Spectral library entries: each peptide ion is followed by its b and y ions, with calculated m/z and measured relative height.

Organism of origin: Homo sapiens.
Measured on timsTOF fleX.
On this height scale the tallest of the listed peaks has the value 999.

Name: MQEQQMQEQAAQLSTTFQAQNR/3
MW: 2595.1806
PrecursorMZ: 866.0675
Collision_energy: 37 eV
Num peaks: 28
260.106 493 b2
289.162 440 y2
389.149 427 b3
417.220 421 y3
483.244 585 y8++
488.258 835 y4
517.208 933 b4
583.302 493 y10++
616.316 736 y5
645.266 401 b5
647.331 631 y11++
682.849 375 y12++
718.368 401 y13++
763.385 999 y6
776.307 414 b6
864.432 486 y7
904.365 289 b7
965.480 408 y8
1033.408 210 b8
1040.497 500 y18++
1052.512 473 y9
1161.466 151 b9
1165.596 296 y10
1232.503 177 b10
1293.655 532 y11
1303.541 217 b11
1431.599 375 b12
1435.729 329 y13

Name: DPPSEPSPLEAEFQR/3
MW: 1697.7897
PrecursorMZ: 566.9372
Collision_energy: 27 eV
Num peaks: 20
310.140 512 b3
397.172 63 b4
450.246 765 y3
495.256 999 y8++
526.214 632 b5
579.289 727 y4
587.299 424 y10++
623.267 449 b6
650.326 904 y5
651.820 360 y11++
710.299 822 b7
743.862 487 y13++
779.368 373 y6
807.352 234 b8
892.452 209 y7
920.436 512 b9
989.505 525 y8
1049.479 354 b10
1076.537 158 y9
1302.632 272 y11

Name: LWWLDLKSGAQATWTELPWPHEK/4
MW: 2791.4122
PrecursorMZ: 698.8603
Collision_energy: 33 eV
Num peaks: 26
300.171 461 b2
397.203 694 y6++
413.214 329 y3
453.745 682 y7++
486.250 443 b3
510.267 670 y4
568.790 515 y9++
585.819 455 b10++
599.334 437 b4
696.346 353 y5
712.354 999 y11++
714.361 281 b5
793.399 987 y6
827.445 323 b6
828.930 437 b14++
847.420 287 y14++
906.483 544 y7
1000.517 257 b17++
1035.526 168 y8
1097.550 263 y19++
1136.573 90 y9
1154.092 574 y20++
1298.689 275 b11
1322.653 60 y10
1323.661 329 b22++
1369.726 473 b12

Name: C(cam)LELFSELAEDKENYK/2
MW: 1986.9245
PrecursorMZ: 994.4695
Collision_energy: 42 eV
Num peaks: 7
310.176 764 y2
403.165 999 b3
796.384 421 y6
879.392 676 b7
996.463 108 y8
1307.582 118 b11
1325.622 108 y11

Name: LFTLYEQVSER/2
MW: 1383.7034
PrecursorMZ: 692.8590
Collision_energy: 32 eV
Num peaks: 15
261.160 608 b2
362.207 475 b3
391.194 999 y3
490.262 789 y4
618.321 880 y5
638.355 552 b5
747.363 482 y6
767.397 517 b6
895.456 356 b7
910.427 859 y7
994.524 300 b8
1023.511 286 y8
1081.556 412 b9
1124.558 608 y9
1271.627 384 y10